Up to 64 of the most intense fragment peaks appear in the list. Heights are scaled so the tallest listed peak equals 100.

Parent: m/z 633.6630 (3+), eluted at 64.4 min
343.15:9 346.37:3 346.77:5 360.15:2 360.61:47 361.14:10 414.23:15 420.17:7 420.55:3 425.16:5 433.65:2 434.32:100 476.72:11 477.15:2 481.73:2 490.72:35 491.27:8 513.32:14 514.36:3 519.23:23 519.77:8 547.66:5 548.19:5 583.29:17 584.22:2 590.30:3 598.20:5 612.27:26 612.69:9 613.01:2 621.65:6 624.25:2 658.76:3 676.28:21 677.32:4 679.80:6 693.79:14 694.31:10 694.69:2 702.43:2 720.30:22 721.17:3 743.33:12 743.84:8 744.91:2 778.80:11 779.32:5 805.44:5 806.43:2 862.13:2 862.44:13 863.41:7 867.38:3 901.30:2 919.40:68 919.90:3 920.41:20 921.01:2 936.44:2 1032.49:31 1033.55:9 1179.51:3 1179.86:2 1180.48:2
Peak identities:
343.15	y3 +PAR
414.23	y4 +A
513.32	y5 +V
676.28	y6 +Y
805.44	y7 +E
862.44	y8 +G
919.40	y9 +G
1032.49	y10 +I
1179.51	y11 +F
590.30	y11 2+
658.76	y12 2+ +H
583.29	b2 +(tmtpro)-YD
720.30	b3 +H
360.61	b3 2+
867.38	b4 +F
434.32	b4 2+
490.72	b5 2+ +I
519.23	b6 2+ +G
547.66	b7 2+ +G
612.27	b8 2+ +E
693.79	b9 2+ +Y
743.33	b10 2+ +V
778.80	b11 2+ +A
514.36	y5 isotope
584.22	b2 isotope
677.32	y6 isotope
721.17	b3 isotope
806.43	y7 isotope
863.41	y8 isotope
1033.55	y10 isotope
Leading candidate: (tmtpro)-YDHFIGGEYVAPAR
Reliability: confident, 99%
Modified residues: a TMTpro tag on the N-terminus | Formula: C82[13C]7H128N20[15N]2O24 | Monoisotopic mass: 1897.9647 Da | Precursor mass error: +1.3 ppm | Share of listed intensity explained: 76% | Bond coverage: 10 of 13 | Protein match: Aldehyde dehydrogenase (KY5_0560, A0A291Q245) | Protein's organism: Streptomyces formicae | Residues whose order the peaks leave open: Y1-D2, P12-R14

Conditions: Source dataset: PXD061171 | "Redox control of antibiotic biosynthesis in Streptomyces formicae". Source species: Streptomyces formicae. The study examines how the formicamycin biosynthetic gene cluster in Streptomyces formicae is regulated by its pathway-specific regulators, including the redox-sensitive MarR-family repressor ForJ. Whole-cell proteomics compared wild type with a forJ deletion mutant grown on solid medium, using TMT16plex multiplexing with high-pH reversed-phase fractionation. Experimental condition: material: whole-cell biomass; medium: SFM agar; time: 5 days growth. Proteins were subjected to digestion with trypsin. Which instrument and fragmentation? Orbitrap Eclipse and CID. The fragment scans are low resolution (about ±0.5 m/z).